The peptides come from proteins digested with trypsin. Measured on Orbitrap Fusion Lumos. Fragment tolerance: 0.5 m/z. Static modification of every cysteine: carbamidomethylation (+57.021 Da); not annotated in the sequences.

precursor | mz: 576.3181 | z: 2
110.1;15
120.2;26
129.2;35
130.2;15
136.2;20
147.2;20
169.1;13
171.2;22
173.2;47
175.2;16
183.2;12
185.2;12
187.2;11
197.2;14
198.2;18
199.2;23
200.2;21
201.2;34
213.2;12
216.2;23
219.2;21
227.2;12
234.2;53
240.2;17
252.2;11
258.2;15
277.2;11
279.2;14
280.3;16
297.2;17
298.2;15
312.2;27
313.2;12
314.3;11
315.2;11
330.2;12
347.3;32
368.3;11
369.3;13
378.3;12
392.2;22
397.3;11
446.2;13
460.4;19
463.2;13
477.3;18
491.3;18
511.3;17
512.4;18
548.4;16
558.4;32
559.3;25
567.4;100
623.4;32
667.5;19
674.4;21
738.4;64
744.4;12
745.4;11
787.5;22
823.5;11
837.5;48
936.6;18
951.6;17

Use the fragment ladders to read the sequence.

The precursor appears at m/z 576.3181 with charge 2+; its neutral mass is 1150.622 Da.

The y-ion series, read from the C-terminus, with a start of 19.018 (water plus a proton):
y1 147.2: +128.2 = K/Q
y2 234.2: +87.0 = S
y3 347.3: +113.1 = L/I
y4 460.4: +113.1 = L/I
y5 623.4: +163.0 = Y
y6 738.4: +115.0 = D
y7 837.5: +99.1 = V
y8 936.6: +99.1 = V
From the last y ion to the intact peptide (MH+): 215.0 = possibly K/Q + S, or N + T (order not shown)

b ions in order from the N-terminus, measured from a proton (1.007):
b2 216.2: +215.2 = possibly K/Q + S, or N + T (order not shown)
b3 315.2: +99.0 = V

What the steps support is [215.2 Da]VVDYLLS(K/Q); they leave the rest open. Mass does not tell L from I, so L stands for either.

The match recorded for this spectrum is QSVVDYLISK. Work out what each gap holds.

The gap of 215.2 is QS, calculated 215.091.
The peptide's calculated mass is 1150.623 Da.

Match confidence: very high
Annotation: {"129.2": "y1-H2O", "136.2": "imm(Y)", "147.2": "y1", "198.2": "b2-H2O", "216.2": "b2", "234.2": "y2", "297.2": "b3-H2O", "312.2": "y5 2+", "315.2": "b3", "347.3": "y3", "397.3": "b4-NH3", "460.4": "y4", "511.3": "b5-H2O", "512.4": "y9 2+ or b5-NH3", "567.4": "precursor-H2O 2+", "623.4": "y5", "674.4": "b6-H2O", "738.4": "y6", "787.5": "b7-H2O", "837.5": "y7", "936.6": "y8"}